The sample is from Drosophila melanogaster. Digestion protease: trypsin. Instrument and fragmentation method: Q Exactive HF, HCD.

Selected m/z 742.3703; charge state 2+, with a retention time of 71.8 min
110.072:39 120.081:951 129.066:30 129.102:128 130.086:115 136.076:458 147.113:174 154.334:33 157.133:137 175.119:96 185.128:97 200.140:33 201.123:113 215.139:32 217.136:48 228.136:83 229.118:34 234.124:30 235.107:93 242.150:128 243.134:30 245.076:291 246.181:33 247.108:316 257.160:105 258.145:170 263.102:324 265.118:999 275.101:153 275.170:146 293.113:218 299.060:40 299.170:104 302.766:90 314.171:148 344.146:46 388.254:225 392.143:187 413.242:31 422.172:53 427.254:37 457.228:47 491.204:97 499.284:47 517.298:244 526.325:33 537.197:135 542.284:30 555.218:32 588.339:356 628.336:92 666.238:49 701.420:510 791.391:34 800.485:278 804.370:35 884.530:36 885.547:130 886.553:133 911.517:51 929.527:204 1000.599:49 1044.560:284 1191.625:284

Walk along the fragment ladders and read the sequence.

In neutral form, the 2+ precursor at m/z 742.3703 has a mass of 1482.726 Da.

We read the y series from the C-terminus, starting from water plus a proton (19.018):
y1 147.113: +128.095 = K
y2 275.170: +128.057 = Q
y3 388.254: +113.084 = L/I
y4 517.298: +129.044 = E
y5 588.339: +71.041 = A
y6 701.420: +113.081 = L/I
y7 800.485: +99.065 = V
y8 929.527: +129.042 = E
y9 1044.560: +115.033 = D
y10 1191.625: +147.065 = F
From the final y ion to the full peptide (MH+): 292.11 = a gap that may be E + Y (this step gives no order)

b series, N-terminal end first, starting from the mass of a proton (1.007):
b2 293.113: +292.106 = a gap that may be E + Y (this step gives no order)
b4 555.218: +262.105 = a gap that may be D + F (this step gives no order)

Reading, N- to C-terminus: (292.106 Da)FDEVLAELQK (unresolved stretches are given as masses). Read L as L or I.

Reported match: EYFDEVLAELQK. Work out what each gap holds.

EY weighs 292.106, for the gap of 292.106.
The peptide's calculated mass is 1482.724 Da.

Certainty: high
Fragment annotation: imm(F) (120.081), y1-H2O (129.102), y1-NH3 (130.086), imm(Y) (136.076), y1 (147.113), internal LA-CO (157.133), internal LA (185.128), internal EV-CO (201.123), internal EL-CO (215.139), internal EV (229.118), internal FD-CO (235.107), internal LQ (242.150), internal EL (243.134), internal DE (245.076), y2-H2O (257.160), y2-NH3 (258.145), internal FD (263.102), a2 (265.118), b2-H2O (275.101), y2 (275.170), b2 (293.113), internal LAE (314.171), internal DEV (344.146), y3 (388.254), internal FDE (392.143), internal EVLA (413.242), b3-H2O (422.172), internal LAEL (427.254), internal DEVL (457.228), y4-H2O (499.284), y4 (517.298), b4-H2O (537.197), b4 (555.218), y5 (588.339), b5-H2O (666.238), y6 (701.420), y7 (800.485), y8-H2O (911.517), y8 (929.527), y9 (1044.560), y10 (1191.625)